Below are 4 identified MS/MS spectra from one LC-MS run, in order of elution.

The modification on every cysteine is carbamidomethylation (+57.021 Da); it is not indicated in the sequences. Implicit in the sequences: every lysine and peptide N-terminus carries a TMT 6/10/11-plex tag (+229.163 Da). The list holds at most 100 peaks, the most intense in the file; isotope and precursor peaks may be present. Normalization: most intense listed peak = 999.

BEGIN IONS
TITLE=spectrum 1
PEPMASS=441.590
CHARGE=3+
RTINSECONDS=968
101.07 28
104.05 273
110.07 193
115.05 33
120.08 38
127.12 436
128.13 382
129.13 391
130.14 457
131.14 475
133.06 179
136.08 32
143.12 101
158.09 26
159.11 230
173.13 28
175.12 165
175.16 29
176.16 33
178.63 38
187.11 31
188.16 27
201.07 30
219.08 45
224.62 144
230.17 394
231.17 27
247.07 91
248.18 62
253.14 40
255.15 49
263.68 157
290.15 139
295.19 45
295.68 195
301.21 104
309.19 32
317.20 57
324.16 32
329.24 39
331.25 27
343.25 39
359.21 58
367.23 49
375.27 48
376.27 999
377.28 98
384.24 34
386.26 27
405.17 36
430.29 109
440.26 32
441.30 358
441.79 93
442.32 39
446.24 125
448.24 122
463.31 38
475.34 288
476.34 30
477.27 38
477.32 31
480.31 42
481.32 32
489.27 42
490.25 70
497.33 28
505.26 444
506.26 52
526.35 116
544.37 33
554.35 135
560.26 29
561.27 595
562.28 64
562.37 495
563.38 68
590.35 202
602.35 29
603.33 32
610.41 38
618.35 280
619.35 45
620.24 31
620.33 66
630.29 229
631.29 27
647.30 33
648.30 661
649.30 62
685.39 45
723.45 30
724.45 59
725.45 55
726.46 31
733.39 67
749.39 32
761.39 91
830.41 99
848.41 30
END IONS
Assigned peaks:
mz,ion
127.12,reporter
128.13,reporter
129.13,reporter
130.14,reporter
131.14,reporter
230.17,intact tag
231.17,intact tag isotope
317.20,b1
376.27,y1
377.28,y1 isotope
446.24,b2
475.34,y2
476.34,y2 isotope
561.27,b3
562.28,b3 isotope
562.37,y3
563.38,y3 isotope
630.29,b4-H2O
631.29,b4-H2O isotope
648.30,b4
649.30,b4 isotope
733.39,a5
761.39,b5
830.41,b6-H2O
Possible identities:
1) SEDSLSVK (0.99)

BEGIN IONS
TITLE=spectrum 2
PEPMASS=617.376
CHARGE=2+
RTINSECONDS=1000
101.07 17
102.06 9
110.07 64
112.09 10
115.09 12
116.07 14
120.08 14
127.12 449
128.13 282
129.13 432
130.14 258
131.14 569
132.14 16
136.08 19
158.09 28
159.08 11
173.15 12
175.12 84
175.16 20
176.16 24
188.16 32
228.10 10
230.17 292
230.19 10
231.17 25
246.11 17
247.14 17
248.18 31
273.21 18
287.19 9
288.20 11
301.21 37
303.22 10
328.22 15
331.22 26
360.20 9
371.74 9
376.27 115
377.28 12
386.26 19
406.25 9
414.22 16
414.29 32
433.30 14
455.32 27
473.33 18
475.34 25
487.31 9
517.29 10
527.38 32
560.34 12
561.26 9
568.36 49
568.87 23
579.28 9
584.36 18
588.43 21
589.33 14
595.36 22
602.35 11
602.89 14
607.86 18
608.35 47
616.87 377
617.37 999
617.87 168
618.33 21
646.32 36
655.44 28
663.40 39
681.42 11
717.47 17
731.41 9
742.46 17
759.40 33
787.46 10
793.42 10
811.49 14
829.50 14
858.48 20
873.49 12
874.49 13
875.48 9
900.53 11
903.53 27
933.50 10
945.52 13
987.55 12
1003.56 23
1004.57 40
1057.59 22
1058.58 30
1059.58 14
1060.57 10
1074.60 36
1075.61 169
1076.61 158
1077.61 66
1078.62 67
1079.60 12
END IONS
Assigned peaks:
mz,ion
102.06,imm. E
127.12,reporter
128.13,reporter
129.13,reporter
130.14,reporter
131.14,reporter
132.14,reporter isotope
230.17,intact tag
231.17,intact tag isotope
303.22,a1
331.22,b1
376.27,y1
377.28,y1 isotope
475.34,y2
517.29,b3
588.43,y3
617.37,p++
617.87,p++ isotope
618.33,a4
646.32,b4
717.47,y4
731.41,a5
759.40,b5
829.50,y5-NH3
858.48,b6
903.53,y6
Possible identities:
1) TGEELVK (0.90)

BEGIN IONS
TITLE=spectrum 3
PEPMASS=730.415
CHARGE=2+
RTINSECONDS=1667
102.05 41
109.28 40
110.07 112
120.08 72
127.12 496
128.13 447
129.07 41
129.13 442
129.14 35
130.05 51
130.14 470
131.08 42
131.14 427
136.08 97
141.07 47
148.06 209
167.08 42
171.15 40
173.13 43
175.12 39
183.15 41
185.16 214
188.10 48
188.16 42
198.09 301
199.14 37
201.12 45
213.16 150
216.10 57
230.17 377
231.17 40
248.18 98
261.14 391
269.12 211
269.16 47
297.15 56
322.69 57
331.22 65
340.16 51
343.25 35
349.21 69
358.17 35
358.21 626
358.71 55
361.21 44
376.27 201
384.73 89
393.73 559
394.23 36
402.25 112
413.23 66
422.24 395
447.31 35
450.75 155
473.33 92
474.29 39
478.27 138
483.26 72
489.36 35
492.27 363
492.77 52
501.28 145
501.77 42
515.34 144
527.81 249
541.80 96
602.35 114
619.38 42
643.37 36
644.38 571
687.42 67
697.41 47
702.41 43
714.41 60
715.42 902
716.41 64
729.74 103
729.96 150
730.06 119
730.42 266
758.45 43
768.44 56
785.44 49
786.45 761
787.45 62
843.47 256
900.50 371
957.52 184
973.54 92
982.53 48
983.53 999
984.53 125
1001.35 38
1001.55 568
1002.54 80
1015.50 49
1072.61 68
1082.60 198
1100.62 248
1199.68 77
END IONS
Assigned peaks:
mz,ion
102.05,imm. E
127.12,reporter
128.13,reporter
129.07,AG internal
129.13,reporter
129.14,reporter
130.05,y1-H2O
130.14,reporter
131.14,reporter
148.06,y1
171.15,VV-CO internal
173.13,TV-CO internal
185.16,VL-CO internal
198.09,GGT-H2O internal
199.14,VV internal
201.12,TV internal
213.16,VL internal
216.10,GGT internal
230.17,intact tag
231.17,intact tag isotope
261.14,y2
331.22,b1
402.25,b2
515.34,b3
644.38,b4
687.42,a5
697.41,b5-H2O
715.42,b5
716.41,b5 isotope
768.44,b6-H2O
786.45,b6
843.47,b7
900.50,b8
973.54,a9
983.53,b9-H2O
984.53,b9-H2O isotope
1001.55,b9
1002.54,b9 isotope
1082.60,b10-H2O
1100.62,b10
1199.68,b11
Possible identities:
1) TALEAAGGTVVLE (0.99)

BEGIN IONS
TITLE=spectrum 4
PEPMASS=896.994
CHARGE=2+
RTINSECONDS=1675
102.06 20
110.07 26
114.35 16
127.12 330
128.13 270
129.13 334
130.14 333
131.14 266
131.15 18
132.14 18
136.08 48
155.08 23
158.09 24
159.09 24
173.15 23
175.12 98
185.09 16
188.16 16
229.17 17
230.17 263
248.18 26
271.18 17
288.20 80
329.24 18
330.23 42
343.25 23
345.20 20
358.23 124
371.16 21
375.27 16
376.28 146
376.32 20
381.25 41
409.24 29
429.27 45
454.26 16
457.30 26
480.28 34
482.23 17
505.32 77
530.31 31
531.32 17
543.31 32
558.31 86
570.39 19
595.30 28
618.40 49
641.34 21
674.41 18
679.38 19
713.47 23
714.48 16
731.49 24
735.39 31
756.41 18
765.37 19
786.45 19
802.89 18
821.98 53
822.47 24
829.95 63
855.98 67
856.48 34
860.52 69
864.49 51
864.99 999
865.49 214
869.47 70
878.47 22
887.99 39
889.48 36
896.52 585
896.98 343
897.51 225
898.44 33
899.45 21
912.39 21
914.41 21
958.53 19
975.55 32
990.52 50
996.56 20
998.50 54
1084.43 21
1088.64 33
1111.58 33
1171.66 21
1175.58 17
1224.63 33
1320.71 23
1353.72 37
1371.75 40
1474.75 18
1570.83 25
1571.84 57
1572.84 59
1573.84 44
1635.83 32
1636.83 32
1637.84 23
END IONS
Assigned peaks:
mz,ion
102.06,imm. E
127.12,reporter
128.13,reporter
129.13,reporter
130.14,reporter
131.14,reporter
131.15,reporter
132.14,reporter isotope
230.17,intact tag
330.23,a1
358.23,b1
376.28,y1
429.27,b2
505.32,y2
530.31,a3
558.31,b3
618.40,y3
641.34,b4-CH4SO
713.47,y4-H2O
714.48,y4-H2O isotope
731.49,y4
860.52,y5
864.99,p-CH4SO++
865.49,p-CH4SO++ isotope
887.99,p-H2O++
958.53,y6-NH3
975.55,y6
998.50,b7-CH4SO
1088.64,y7
1111.58,b8-CH4SO
1175.58,b8
1371.75,y10-CH4SO
Possible identities:
1) QAEM(+15.99)LDELLEK (0.99)

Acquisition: The biological source of the sample is Gallus gallus. The sample: strain: specific-pathogen-free chicken; material: bursa of Fabricius; fraction: 5. Digest: trypsin. Spectra were acquired by HCD fragmentation; the instrument was Q Exactive Plus.